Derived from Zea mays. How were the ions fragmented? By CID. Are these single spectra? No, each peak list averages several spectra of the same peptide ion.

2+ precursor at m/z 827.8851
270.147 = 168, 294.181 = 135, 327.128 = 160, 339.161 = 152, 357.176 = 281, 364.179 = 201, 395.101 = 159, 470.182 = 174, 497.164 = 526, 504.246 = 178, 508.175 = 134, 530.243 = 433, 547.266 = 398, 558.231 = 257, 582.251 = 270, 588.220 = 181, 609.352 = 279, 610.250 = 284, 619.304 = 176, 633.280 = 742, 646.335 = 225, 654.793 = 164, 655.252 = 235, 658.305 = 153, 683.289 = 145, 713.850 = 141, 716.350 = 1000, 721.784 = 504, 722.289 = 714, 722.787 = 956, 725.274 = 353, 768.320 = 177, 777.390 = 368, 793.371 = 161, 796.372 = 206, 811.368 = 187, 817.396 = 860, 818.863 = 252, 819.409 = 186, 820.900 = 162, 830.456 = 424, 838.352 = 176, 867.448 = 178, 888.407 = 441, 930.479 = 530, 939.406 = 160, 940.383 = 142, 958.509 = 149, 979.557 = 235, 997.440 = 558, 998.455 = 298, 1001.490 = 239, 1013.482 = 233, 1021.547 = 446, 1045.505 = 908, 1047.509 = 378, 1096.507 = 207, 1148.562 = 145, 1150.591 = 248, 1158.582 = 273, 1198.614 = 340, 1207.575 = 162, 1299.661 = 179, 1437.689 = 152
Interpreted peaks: 619.304 is y5+; 716.350 is y6+; 817.396 is y7+; 930.479 is y8+; 1045.505 is y9+; 1158.582 is y10+; 497.164 is b4+; 610.250 is b5+; 725.274 is b6+; 838.352 is b7+; 939.406 is b8+; 582.251 is a5+
Plausible peptides:
- AM[+15.9949]DYIDLTPDIDTR (prob. 90%)
PTMs: oxidation on M2 | Formula: C70H111N17O27S | Monoisotopic mass: 1653.7556 Da | Backbone bonds with an ion: 6 of 13 | Residues whose order the peaks leave open: A1-Y4, D10-R14